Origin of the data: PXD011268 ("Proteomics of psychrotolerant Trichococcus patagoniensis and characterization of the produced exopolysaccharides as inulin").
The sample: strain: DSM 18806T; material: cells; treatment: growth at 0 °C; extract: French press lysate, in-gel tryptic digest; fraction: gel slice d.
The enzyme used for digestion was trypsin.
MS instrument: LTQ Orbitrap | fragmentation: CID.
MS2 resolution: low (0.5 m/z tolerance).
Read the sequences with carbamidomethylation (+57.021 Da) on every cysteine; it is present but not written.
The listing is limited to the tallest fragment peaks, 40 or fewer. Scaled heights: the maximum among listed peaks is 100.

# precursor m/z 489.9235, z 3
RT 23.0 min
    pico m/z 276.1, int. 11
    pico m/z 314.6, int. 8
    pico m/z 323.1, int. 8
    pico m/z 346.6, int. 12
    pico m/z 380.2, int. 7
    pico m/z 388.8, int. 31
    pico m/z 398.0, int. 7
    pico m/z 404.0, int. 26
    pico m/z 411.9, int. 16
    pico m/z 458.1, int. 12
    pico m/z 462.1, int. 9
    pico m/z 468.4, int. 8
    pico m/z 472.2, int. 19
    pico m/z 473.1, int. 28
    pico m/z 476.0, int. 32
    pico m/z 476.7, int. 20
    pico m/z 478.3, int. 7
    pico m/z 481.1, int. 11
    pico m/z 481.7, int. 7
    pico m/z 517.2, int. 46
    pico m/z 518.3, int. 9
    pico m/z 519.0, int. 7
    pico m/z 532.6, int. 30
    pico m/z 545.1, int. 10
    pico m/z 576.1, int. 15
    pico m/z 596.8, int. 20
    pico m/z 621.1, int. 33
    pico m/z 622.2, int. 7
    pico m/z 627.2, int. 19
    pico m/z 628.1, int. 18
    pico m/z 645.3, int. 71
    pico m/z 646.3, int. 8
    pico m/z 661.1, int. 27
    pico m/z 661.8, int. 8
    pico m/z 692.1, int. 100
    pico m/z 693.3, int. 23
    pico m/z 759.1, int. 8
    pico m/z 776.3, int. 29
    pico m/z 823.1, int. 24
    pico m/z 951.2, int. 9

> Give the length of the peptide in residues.
Residue count: 12.

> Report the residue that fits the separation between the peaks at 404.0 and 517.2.
The interval measures 113.2 and matches leucine or isoleucine (L/I), residue mass 113.1.

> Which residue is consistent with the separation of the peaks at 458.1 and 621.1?
The separation is 163.0, consistent with tyrosine (Y) at residue mass 163.1.

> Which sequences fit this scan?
{"KLSEYAMQLQEK": "confident"}

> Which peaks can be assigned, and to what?
276.1 -> y2+, 323.1 -> y5++, 346.6 -> b6++, 388.8 -> y6++, 404.0 -> y3+, 458.1 -> b4+, 476.0 -> b8++, 517.2 -> y4+, 518.3 -> y4+ isotope, 532.6 -> b9++, 596.8 -> b10++, 621.1 -> b5+, 622.2 -> b5+ isotope, 627.2 -> y5-H2O+, 645.3 -> y5+, 646.3 -> y5+ isotope, 661.1 -> b11++ or y11-H2O++, 776.3 -> y6+, 951.2 -> b8+

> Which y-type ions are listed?
y2, y3, y4, y5 and y6.